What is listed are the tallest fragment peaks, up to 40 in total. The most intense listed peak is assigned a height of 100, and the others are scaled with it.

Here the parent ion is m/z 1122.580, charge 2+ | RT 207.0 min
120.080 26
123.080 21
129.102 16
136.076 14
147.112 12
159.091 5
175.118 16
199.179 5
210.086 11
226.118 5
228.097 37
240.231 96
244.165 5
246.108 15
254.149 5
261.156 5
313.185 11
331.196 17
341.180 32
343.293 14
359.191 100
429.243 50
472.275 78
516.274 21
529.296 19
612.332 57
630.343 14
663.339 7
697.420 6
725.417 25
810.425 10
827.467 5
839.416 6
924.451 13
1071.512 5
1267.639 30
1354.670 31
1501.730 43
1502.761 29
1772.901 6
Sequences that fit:
* [Carbamyl]-TTLLGTIFSPVFNFFSPANK: very strong, 99%
Modified residues: carbamylation on the N-terminus
Chemical formula: C107H158N24O29
Calculated monoisotopic mass: 2243.1627 Da
Species: Homo sapiens
Measured neutral mass: 2243.145 Da
Explained peaks: Imm-F = 120.08, y1-H2O+ = 129.10, y1+ = 147.11, b2-H2O+ = 228.10, b2+ = 246.11, y2+ = 261.16, a3+ = 331.20, b3-H2O+ = 341.18, b3+ = 359.19, y4+ = 429.24, b4+ = 472.28, y5+ = 516.27, b5+ = 529.30, b6-H2O+ = 612.33, b6+ = 630.34, y6+ = 663.34, b7-H2O+ = 725.42, y8+ = 924.45, y9+ = 1071.51, y11+ = 1267.64, y12+ = 1354.67, y13+ = 1501.73, y16+ = 1772.90

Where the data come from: The sample under study is from Homo sapiens. The sample: run type: fraction series; strain: HEK293; material: cells; dose: 1 mg peptide; fraction: 04. Protease: trypsin. Fragmentation used: HCD.